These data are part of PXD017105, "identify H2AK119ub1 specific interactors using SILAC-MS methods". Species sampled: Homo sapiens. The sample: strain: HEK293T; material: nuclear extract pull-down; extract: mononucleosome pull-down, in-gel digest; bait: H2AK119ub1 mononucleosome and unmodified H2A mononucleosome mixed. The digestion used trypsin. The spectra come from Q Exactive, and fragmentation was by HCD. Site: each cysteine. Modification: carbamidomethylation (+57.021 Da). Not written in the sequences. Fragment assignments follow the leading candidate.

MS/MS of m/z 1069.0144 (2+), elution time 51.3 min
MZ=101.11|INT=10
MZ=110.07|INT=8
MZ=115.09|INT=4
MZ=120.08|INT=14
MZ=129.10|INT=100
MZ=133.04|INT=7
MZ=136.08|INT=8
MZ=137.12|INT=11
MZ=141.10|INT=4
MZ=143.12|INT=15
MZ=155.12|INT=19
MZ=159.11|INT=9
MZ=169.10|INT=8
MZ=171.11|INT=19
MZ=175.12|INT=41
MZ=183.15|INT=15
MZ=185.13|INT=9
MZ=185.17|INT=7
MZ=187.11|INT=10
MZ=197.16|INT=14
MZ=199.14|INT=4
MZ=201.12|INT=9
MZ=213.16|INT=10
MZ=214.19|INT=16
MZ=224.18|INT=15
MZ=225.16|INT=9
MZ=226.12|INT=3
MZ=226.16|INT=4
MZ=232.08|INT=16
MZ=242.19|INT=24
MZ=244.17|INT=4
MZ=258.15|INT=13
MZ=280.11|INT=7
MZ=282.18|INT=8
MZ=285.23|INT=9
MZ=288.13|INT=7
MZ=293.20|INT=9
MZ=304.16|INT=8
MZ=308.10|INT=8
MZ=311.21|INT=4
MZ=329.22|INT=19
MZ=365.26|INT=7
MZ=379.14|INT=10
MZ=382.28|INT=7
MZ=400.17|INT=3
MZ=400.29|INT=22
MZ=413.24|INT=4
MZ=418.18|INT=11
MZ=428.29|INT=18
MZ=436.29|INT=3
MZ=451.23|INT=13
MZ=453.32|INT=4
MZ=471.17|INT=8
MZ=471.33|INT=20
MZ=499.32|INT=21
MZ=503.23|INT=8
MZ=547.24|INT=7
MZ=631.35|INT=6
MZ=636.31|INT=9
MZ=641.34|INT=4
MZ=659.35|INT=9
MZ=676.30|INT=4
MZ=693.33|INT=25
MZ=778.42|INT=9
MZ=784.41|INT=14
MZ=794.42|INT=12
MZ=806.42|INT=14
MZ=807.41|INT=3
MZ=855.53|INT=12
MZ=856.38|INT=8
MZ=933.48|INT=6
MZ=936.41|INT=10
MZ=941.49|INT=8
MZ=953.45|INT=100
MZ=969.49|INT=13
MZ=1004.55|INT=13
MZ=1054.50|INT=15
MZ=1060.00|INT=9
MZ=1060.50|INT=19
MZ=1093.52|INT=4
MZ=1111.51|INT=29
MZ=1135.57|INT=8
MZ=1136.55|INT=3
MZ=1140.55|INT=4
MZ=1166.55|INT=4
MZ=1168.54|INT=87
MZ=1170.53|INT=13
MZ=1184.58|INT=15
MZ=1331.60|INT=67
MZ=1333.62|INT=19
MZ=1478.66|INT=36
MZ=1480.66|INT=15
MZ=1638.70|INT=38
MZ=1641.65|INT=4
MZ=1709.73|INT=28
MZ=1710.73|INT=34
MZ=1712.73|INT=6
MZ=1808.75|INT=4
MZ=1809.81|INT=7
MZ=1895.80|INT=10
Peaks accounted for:
175.12,y1
304.16,y2
451.23,y3
636.31,y5
693.33,y6
953.45,y8
1054.50,y9
1111.51,y10
1168.54,y11
1331.60,y12
1478.66,y13
1638.70,y14
1709.73,y15
242.19,b2
329.22,b3
428.29,b4
499.32,b5
659.35,b6
806.42,b7
969.49,b8
1184.58,b11
676.30,y6-NH3
936.41,y8-NH3
224.18,b2-H2O
225.16,b2-NH3
311.21,b3-H2O
641.34,b6-H2O
1166.55,b11-H2O
101.11,a1
214.19,a2
400.29,a4
471.33,a5
631.35,a6
778.42,a7
941.49,a8
1060.00,precursor-H2O 2+
1060.50,precursor-NH3 2+
143.12,int(VA-CO)
159.11,int(SV-CO)
169.10,int(SV-H2O)
171.11,int(VA)
187.11,int(SV)
201.12,int(LS)
232.08,int(AC)
258.15,int(SVA)
280.11,int(CF-CO)
308.10,int(CF)
379.14,int(ACF)
418.18,int(SVAC)
471.17,int(CFY)
503.23,int(PYGGQ)
120.08,imm(F)
133.04,imm(C(cam))
136.08,imm(Y)
1710.73,y15 13C
Best hit: KLSVACFYGGTPYGGQFER, high, 99%
Modifications: only the fixed ones; Chemical formula: C97H141N25O28S; Calculated monoisotopic mass: 2136.0099 Da; Cleavages seen: 15 of 18; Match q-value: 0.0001; Protein: Nucleolar RNA helicase 2 (DDX21, Q9NR30); Protein positions: 286-304; Taxon: Homo sapiens; Residues the ladder does not order: K1-L2, P12-Y13, G15-Q16